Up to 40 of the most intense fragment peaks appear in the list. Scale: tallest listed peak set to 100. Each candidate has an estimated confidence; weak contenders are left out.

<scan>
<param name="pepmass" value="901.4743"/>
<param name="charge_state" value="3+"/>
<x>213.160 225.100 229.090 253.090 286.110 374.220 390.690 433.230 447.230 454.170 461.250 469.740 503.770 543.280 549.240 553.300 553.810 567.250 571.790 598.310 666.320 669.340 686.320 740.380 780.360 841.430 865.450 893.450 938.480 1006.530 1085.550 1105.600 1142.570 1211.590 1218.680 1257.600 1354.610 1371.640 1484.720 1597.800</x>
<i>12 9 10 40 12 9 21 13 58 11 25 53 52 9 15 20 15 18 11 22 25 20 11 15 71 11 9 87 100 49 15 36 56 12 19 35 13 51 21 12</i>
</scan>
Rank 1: DHGGSIVNIIVLLNN[Deamidated]GFPTAAHSGAAR
Est. probability: 0.98
Also possible: n/a
Calculated monoisotopic mass: 2701.3936 Da
Explained intensity: 94%
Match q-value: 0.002
Protein's organism: Rattus norvegicus
Neutral mass: 2701.401 Da
Matched peaks: int IV at 213.160, a2 at 225.100, b2 at 253.090, y4 at 374.220, b8(2+) at 390.690, b9(2+) at 447.230, b5 at 454.170, y5 at 461.250, y10(2+) at 469.740, b10(2+) at 503.770, y11(2+) at 543.280, b6-18 at 549.240, b11(2+) at 553.300, b6 at 567.250, y12(2+) at 571.790, y6 at 598.310, b7 at 666.320, y7 at 669.340, y14(2+) at 686.320, y8 at 740.380, b8 at 780.360, y9 at 841.430, a9 at 865.450, b9 at 893.450, y10 at 938.480, b10 at 1006.530, y11 at 1085.550, b11 at 1105.600, y12 at 1142.570, b12 at 1218.680, y13 at 1257.600, y14-17 at 1354.610, y14 at 1371.640, y15 at 1484.720, y16 at 1597.800

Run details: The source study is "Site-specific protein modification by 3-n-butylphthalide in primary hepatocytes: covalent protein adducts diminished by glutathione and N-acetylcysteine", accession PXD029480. Biological source: Rattus norvegicus. Peptides were produced with trypsin as the protease. MS instrument: Q Exactive HF-X.